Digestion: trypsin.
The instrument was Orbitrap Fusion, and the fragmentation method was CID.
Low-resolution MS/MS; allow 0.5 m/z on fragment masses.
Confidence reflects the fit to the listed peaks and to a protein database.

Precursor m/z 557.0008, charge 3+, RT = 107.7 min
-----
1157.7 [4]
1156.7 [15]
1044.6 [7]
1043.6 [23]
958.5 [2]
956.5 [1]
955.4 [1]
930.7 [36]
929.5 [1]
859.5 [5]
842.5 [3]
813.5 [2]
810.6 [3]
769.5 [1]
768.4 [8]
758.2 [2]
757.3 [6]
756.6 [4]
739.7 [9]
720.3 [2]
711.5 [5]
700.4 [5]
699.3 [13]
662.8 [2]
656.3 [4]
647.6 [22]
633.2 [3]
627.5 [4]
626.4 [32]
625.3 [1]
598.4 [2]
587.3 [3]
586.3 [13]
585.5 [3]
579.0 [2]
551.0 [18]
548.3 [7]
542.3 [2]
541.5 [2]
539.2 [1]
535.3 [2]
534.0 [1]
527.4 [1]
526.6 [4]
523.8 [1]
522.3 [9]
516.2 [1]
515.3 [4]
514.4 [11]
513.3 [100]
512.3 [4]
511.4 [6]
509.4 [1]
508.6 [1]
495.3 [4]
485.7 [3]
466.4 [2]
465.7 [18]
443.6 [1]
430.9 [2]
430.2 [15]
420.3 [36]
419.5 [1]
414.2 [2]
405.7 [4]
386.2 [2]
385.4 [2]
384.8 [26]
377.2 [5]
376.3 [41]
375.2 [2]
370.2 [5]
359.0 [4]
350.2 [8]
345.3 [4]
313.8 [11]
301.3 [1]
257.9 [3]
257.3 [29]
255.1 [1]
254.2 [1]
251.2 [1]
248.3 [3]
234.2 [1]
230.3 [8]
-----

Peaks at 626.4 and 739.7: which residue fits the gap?
The spacing comes out at 113.3. That corresponds to leucine or isoleucine (L/I), residue mass 113.1.

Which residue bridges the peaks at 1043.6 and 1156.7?
Here the gap is 113.1, a match for leucine or isoleucine (L/I) with its residue mass of 113.1.

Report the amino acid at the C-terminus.
Lysine [K].

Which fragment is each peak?
376.3,y1+ +K[TMT6plex]
513.3,y2+ +H
257.3,y2++
626.4,y3+ +I
313.8,y3++
739.7,y4+ +L
370.2,y4++
810.6,y5+ +A
405.7,y5++
485.7,y6++ +C[Carbamidomethyl]
542.3,y7++ +L
345.3,b1+ +[TMT6plex]-D
586.3,b4+ +GLA
699.3,b5+ +L
350.2,b5++
859.5,b6+ +C[Carbamidomethyl]
430.2,b6++
465.7,b7++ +A
1043.6,b8+ +L
522.3,b8++
1156.7,b9+ +I
579.0,b9++
647.6,b10++ +H
495.3,y2-H2O+
551.0,precursor-H2O+++
377.2,y1+ M+1
514.4,y2+ M+1
587.3,b4+ M+1
627.5,y3+ M+1
700.4,b5+ M+1
1044.6,b8+ M+1
1157.7,b9+ M+1

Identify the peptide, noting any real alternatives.
[TMT6plex]-DGLALC[Carbamidomethyl]ALIHK[TMT6plex] (0.99)

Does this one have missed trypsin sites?
It has none.